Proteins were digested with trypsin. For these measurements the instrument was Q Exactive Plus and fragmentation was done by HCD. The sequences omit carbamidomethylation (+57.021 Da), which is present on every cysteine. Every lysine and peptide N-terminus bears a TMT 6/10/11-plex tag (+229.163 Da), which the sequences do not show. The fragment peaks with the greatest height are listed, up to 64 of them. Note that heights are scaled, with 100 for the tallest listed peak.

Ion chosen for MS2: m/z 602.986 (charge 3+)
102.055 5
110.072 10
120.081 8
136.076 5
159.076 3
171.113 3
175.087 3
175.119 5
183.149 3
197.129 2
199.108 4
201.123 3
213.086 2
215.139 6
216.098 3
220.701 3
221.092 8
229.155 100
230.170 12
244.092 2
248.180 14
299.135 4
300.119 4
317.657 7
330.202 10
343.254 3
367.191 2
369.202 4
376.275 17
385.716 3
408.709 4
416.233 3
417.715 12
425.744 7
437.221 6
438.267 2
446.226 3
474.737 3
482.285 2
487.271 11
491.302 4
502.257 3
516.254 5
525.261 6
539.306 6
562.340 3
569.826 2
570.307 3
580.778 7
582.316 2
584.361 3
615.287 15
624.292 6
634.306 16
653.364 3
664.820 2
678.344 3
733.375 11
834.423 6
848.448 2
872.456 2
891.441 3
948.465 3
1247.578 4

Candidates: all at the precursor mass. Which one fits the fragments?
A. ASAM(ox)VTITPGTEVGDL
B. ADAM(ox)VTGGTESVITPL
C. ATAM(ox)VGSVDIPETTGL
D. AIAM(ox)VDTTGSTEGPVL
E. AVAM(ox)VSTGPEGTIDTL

Choice B, ADAM(ox)VTGGTESVITPL.

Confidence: 99%
Explained peaks: 229.16 -> y2; 330.20 -> y3; 416.23 -> b2; 487.27 -> b3; 634.31 -> b4; 733.38 -> b5; 834.42 -> b6; 891.44 -> b7; 948.47 -> b8; 570.31 -> b4-CH4SO; 1247.58 -> b11-H2O; 216.10 -> internal TGG; 102.06 -> immonium E; 230.17 -> cleaved tag